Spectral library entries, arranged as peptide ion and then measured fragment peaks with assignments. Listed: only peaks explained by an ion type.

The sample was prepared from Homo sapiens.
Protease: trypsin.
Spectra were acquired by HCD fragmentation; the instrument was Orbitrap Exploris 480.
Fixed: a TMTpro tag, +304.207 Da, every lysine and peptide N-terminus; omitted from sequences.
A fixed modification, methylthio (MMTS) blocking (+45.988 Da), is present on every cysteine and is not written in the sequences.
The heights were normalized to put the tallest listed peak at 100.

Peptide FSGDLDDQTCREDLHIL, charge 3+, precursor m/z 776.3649
110.0714:100 <imm(H)>, 120.0810:3 <imm(F)>, 223.1555:7 <LH-CO internal>, 245.1860:2 <y2>, 251.1505:6 <LH internal>,
305.2153:3 <whole tag>, 382.2467:2 <y3>, 424.2885:2 <a1>, 452.2833:3 <b1>, 539.3159:3 <b2>,
711.3636:13 <b4>, 824.4476:1 <b5>, 907.8885:2 <b13-H2O²⁺>, 908.3878:3 <b13-H2O²⁺ M+1>, 916.8911:29 <b13²⁺>,
939.4781:4 <b6>, 973.4313:4 <b14²⁺>, 1054.5011:4 <b7>, 1145.5406:1 <y9>, 1182.5575:1 <b8>
Confidence: 99%